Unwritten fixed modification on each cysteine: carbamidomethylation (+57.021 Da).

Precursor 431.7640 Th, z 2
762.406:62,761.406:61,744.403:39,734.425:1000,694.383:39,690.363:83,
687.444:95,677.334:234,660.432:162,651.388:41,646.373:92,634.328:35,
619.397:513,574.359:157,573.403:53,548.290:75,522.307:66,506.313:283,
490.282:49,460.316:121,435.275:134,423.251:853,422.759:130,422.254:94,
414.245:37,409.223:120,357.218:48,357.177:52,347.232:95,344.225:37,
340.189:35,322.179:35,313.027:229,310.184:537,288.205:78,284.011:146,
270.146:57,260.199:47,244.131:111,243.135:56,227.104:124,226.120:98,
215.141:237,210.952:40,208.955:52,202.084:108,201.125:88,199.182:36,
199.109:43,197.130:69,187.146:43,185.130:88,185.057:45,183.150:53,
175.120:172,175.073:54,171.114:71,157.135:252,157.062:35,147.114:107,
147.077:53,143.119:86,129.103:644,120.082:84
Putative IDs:
* KN(+0.98)LAFLR (firm)
Calculated monoisotopic mass: 861.5072 Da
Error: +7.2 ppm
Share of listed intensity explained: 45%
Protein: Rho guanine nucleotide exchange factor 38 (ARHGEF38, Q9NXL2)
Position in protein: 17-23
Species: Homo sapiens
Ion assignments: 120.082 = Imm-F, 157.135 = int LA-CO, 175.120 = y_1, 185.130 = int LA, 226.120 = b_2-H2O, 227.104 = b_2-NH3, 244.131 = b_2, 288.205 = y_2, 340.189 = b_3-NH3, 357.218 = b_3, 422.759 = parent-H2O++, 423.251 = parent-NH3++, 435.275 = y_3, 506.313 = y_4, 619.397 = y_5, 734.425 = y_6

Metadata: Origin (species): Homo sapiens. The proteins underwent trypsin digestion. These are HCD spectra.